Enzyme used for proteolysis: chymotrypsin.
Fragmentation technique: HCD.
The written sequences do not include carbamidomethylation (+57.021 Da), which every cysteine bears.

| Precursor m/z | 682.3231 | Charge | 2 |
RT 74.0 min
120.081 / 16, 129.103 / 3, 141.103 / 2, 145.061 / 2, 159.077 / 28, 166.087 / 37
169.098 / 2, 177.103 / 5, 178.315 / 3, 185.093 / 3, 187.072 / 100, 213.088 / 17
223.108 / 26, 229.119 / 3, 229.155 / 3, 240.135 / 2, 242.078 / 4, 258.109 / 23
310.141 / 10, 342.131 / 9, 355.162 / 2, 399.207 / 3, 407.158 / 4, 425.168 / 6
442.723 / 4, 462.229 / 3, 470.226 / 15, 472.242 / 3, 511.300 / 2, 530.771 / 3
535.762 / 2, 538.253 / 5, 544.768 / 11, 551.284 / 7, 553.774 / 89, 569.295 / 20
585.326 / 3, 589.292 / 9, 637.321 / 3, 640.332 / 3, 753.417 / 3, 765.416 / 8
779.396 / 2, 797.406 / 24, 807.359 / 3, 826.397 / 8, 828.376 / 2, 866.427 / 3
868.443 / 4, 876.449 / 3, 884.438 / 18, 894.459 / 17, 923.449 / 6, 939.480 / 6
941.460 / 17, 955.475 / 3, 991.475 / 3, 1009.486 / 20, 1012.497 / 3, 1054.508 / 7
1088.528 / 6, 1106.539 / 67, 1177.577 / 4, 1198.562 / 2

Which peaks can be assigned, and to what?
120.081 is imm. F, 141.103 is int. AP-CO, 145.061 is int. SG, 159.077 is a2, 166.087 is y1, 169.098 is int. AP, 185.093 is int. PD-CO, 187.072 is b2, 213.088 is int. PD, 223.108 is y2, 229.119 is int. LD, 240.135 is int. AAP, 258.109 is b3, 310.141 is y3, 342.131 is int. PDE, 355.162 is b4, 407.158 is y4-H2O, 425.168 is y4, 470.226 is int. PDEK, 472.242 is int. DEKV, 538.253 is y5, 544.768 is y10-H2O++, 553.774 is y10++, 569.295 is int. PDEKV, 589.292 is y11++, 637.321 is y6, 765.416 is y7, 826.397 is b8, 876.449 is y8-H2O, 894.459 is y8, 939.480 is b9, 991.475 is y9-H2O, 1009.486 is y9, 1054.508 is b10, 1088.528 is y10-H2O, 1106.539 is y10, 1177.577 is y11, 1198.562 is b12

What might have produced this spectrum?
DAAPDEKVLDSGF
Reliability: 0.99

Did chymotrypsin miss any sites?
The count is 1, after L9.

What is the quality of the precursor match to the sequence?
We calculate m/z 682.3224, so the error is +1.0 ppm.

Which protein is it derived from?
Polymeric immunoglobulin receptor (PIGR, P01833), residues 579 to 591.

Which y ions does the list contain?
y1, y2, y3, y4, y5, y6, y7, y8, y9, y10 and y11.